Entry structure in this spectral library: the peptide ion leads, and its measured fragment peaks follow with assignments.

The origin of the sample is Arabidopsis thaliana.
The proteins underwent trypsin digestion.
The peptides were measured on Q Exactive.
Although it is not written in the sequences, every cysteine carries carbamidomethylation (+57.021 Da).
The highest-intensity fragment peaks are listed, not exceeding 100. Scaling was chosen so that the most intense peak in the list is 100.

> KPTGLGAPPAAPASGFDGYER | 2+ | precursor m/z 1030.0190
497.267 2
524.245 8 y(4)
554.333 1 b(6)
597.369 3
607.355 2 b(7)-H2O
625.368 16 b(7)
717.842 12 y(14)++
722.424 2 b(8)
911.433 1
961.548 4 b(11)
1021.011 13 prec-H2O++
1098.487 13 y(10)
1169.531 3 y(11)
1240.574 2 y(12)
1337.621 13 y(13)
1416.659 6 y(14)-H2O
1434.669 100 y(14)
1505.701 8 y(15)
1535.790 5 b(17)
1562.730 20 y(16)
1732.848 7 y(18)
1833.880 10 y(19)
P(correct): 99%

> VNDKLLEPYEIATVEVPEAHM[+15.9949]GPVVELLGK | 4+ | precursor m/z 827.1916
358.204 4
390.175 13
455.263 10 b(8)++
465.276 5
472.284 7
503.238 3
532.253 5
536.787 5 b(9)++
552.319 3 b(5)-H2O
559.322 6
574.291 8 internal PYEIA
576.323 4
587.791 11
590.322 4
594.347 9
596.797 9
601.310 19 b(10)++
613.269 5
630.321 11
633.849 5 y(12)++
650.882 7
657.334 7
661.366 5
676.368 13
683.413 11 b(6)
702.329 6
707.430 13
714.907 21
724.870 22
743.389 10
746.900 100 y(14)++
753.390 5
758.416 17
764.439 8
772.951 44
787.373 36
796.437 24 y(15)++
812.457 40 b(7)
816.881 6
829.486 20
845.447 9
851.949 7 y(16)-H2O++
854.535 3 y(8)
860.954 40 y(16)++
878.480 6
887.005 13
910.467 59 y(17)++
929.007 3 y(18)-CH4SO++
929.505 7 y(18)-CH4SO++ 13C
932.481 25
934.450 4
937.495 4
944.026 33
950.467 4
956.020 4 b(17)++
958.014 7
961.012 48 y(18)++
965.030 6
987.523 15 y(19)-H2O++
993.025 27
994.520 18
996.527 31 y(19)++
1001.538 95
1023.550 48
1045.565 30
1049.561 12
1051.545 5
1058.073 8
1058.588 22 y(10)
1063.498 12
1072.568 17 b(9)
1091.531 25
1094.584 52
1102.553 5
1118.587 4
1148.557 6
1174.576 27
1187.672 23
1192.578 36
1195.661 7 y(11)
1201.615 90 b(10)
1222.652 36
1428.796 29 y(14)-CH4SO
1492.787 72 y(14)
P(correct): 99%

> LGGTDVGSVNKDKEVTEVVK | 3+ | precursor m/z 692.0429
444.216 4 b(5)
474.288 2 y(4)
514.276 5
525.276 3 b(6)-H2O
527.336 2
575.330 3 y(5)
601.298 2
635.675 3
654.684 4
674.408 2 y(6)
680.371 3
694.894 2
696.331 2
708.352 2
715.354 6
729.403 2 y(13)-NH3++
737.908 7 y(13)++
757.410 5 y(14)-H2O++
763.361 8
766.427 58 y(14)++
785.408 6
796.046 6
803.456 4 y(7)
815.953 35 y(15)++
830.423 2
858.433 7
860.786 11
865.451 5 b(17)++
873.473 39 y(16)++
900.470 2
907.962 5
915.460 5 y(17)-NH3++
923.995 10 y(17)++
931.551 3 y(8)
944.499 3
952.504 30 y(18)++
972.507 16 y(19)-NH3++
981.013 100 y(19)++
999.385 4
1046.574 6 y(9)
1286.651 10
P(correct): 99%

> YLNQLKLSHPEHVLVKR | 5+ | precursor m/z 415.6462
326.540 42 y(8)+++
376.250 20 y(6)++
402.285 59 y(3)
439.269 19
446.272 29
455.901 14
461.222 14
474.780 15
481.613 45
489.297 93 y(8)++
495.812 14
515.357 67 y(4)
519.654 14
555.999 100
557.824 19 y(9)++
567.361 18
588.334 31
594.680 22
595.336 20
600.358 50
614.432 33 y(5)
640.595 12
657.887 51 y(11)++
722.950 14
731.371 24
751.499 22 y(6)
778.484 34 y(13)++
810.035 16
828.424 18
977.589 60 y(8)
1165.169 22
1240.484 22
1270.423 25
1666.996 37 y(14)-NH3
2095.690 49
P(correct): 99%

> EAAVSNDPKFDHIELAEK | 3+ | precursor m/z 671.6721
325.193 11
460.276 8 y(4)
548.280 10
550.784 4
552.785 2
581.301 8 y(15)+++
589.322 12 y(5)
592.279 10
599.311 2
604.977 3 y(16)+++
608.315 2
615.336 6 y(10)++
625.314 2 internal PKFDH
636.300 2
641.807 5
648.821 6
654.850 8 y(11)-H2O++
663.861 100 y(11)++
666.005 2 prec-NH3+++
677.324 4
684.334 8
693.319 12
702.405 7 y(6)
712.365 6 y(12)-H2O++
721.368 3 y(12)++
729.398 6
733.869 5
738.392 5 internal PKFDHI
748.860 6
755.383 2
768.386 5
769.885 9 y(13)-NH3++
773.400 3
778.388 12 y(13)++
792.398 2
798.394 2
804.374 6
812.896 18 y(14)-H2O++
821.912 88 y(14)++
825.401 4 b(15)-NH3++
831.449 10
839.460 12 y(7)
849.451 2
862.433 3 y(15)-H2O++
867.441 5
871.444 26 y(15)++
897.943 4 y(16)-H2O++
901.492 2
906.964 32 y(16)++
942.480 5 y(17)++
954.487 11 y(8)
976.485 3
980.521 6
993.513 8
1051.562 11
1101.561 29 y(9)
1180.600 11
1183.541 6
1229.649 6 y(10)
1326.713 25 y(11)
P(correct): 99%